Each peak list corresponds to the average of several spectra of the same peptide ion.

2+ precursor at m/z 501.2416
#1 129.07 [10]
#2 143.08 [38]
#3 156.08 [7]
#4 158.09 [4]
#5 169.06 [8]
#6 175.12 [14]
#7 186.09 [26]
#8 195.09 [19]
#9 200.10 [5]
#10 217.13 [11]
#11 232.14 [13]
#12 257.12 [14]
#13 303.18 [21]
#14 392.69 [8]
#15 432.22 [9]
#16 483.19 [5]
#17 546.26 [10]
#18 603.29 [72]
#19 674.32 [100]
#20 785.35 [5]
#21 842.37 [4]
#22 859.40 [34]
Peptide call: AAGQAGNEAGR
Confidence: firm, 99%
Next best: nothing close
Matched intensity: 89%
Identified fragments: int AG 129.07; b2 143.08; y1-NH3 158.09; y1 175.12; int GQ 186.09; b3 200.10; y2 232.14; int AGQ 257.12; y3 303.18; y8-H2O++ 392.69; y4 432.22; y5 546.26; y6 603.29; y7 674.32; y8-NH3 785.35; y9-NH3 842.37; y9 859.40

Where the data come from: The material is from Homo sapiens. Fragmented using HCD.